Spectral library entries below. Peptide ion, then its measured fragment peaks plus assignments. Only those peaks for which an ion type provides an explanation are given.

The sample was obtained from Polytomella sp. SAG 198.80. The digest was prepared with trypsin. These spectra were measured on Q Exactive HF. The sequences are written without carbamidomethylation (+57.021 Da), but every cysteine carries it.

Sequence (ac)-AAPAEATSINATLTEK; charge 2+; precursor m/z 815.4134
282.143 5 b3
298.137 20 int(PAE)
353.180 7 b4
369.174 16 int(APAE)
377.199 6 y3
470.222 5 int(PAEAT)
482.218 6 b5
490.283 5 y4
553.259 5 b6
591.331 8 y5
662.364 6 y6
723.372 25 y14++
776.409 32 y7
976.519 50 y9
1059.551 7 y10-H2O
1077.569 100 y10
1148.608 71 y11
1277.650 71 y12
1348.681 45 y13
Certainty: 0.99

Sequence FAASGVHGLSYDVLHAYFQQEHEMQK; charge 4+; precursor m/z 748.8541
120.080 23 imm. F
191.117 14 a2
672.305 30 y5
709.351 28 b14++
788.332 25 y12++
801.332 21 y6
820.715 42 y20+++
840.422 13 b9
894.420 21 y14++
912.381 13 y7-NH3
949.436 22 b25+++
968.468 14 b18++
1033.455 24 y16++
1040.452 23 y8-NH3
1057.466 39 y8
1133.526 21 y18++
1162.026 50 y19++
1204.540 85 y9
1230.555 31 y20++
1304.618 26 b13
1367.587 82 y10
1417.688 33 b14
1438.626 100 y11
Certainty: 0.99

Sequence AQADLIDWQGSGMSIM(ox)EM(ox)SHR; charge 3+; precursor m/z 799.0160
159.090 4 imm. W
175.118 2 y1
183.075 6 b2-NH3
200.102 13 b2
300.153 7 int(ADL)
312.181 3 y2
342.201 3 int(DLI)
386.162 4 b4
399.211 6 y3
457.223 4 int(DLID)
482.242 5 y4-CH4SO
499.248 5 b5
511.719 3 y8++
546.239 3 y4
611.287 5 y5-CH4SO
645.777 5 y12-CH4SO++
675.284 10 y5
677.777 6 y12++
732.793 11 y13-H2O++
758.322 21 y6-CH4SO
822.324 13 y6
871.402 12 y7-CH4SO
935.396 6 y7
958.432 29 y8-CH4SO
1022.432 24 y8
1089.483 10 y19-H2O++
1146.493 34 y10-CH4SO
1210.494 19 y10
1233.520 16 y11-CH4SO
1290.547 100 y12-CH4SO
1297.519 11 y11
1336.538 10 y12-H2O
1354.554 70 y12
1482.602 15 y13
Certainty: 0.99

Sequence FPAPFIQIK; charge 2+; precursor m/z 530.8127
101.071 2 imm. Q
120.081 38 imm. F
129.102 18 y1-H2O
147.112 10 y1
217.133 11 a2
245.127 14 b2
260.198 6 y2
358.212 8 int(PFI)
370.243 6 y3-H2O
373.231 18 y6++
388.254 8 y3
486.273 19 int(PFIQ)
501.342 12 y4
745.455 100 y6
Certainty: 0.99

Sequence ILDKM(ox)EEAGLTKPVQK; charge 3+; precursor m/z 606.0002
129.102 29 y1-H2O
130.086 6 y1-NH3
147.113 7 y1
199.180 17 a2
227.175 5 b2
230.150 5 int(TK)
244.129 7 int(DK)
258.144 12 y2-NH3
275.172 11 y2
325.187 9 int(PVQ)
343.198 5 int(AGLT)
438.216 5 b7++
471.293 100 y4
520.206 5 int(DKM(ox)E)
527.297 9 y10-NH3++
599.391 23 y5
641.854 12 y12-CH4SO++
673.848 17 y12++
700.437 56 y6
728.367 13 b6-H2O
746.373 27 b6
786.898 11 y14-NH3++
795.410 36 y14++
870.543 59 y8
875.414 16 b7
939.476 25 b9-CH4SO
941.566 26 y9
1003.466 34 b9
1199.640 41 y11
Certainty: 0.99

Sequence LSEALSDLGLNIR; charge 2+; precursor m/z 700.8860
173.127 3 a2
175.118 5 y1
201.122 4 b2
288.117 9 int(SEA)
312.153 5 b3-H2O
330.163 3 b3
383.189 4 b4-H2O
401.200 8 b4
572.349 21 y5
685.430 46 y6
887.489 100 y8
1000.563 58 y9
1071.609 48 y10
1096.545 18 b11-NH3
1200.641 14 y11
1287.672 16 y12
Certainty: 0.99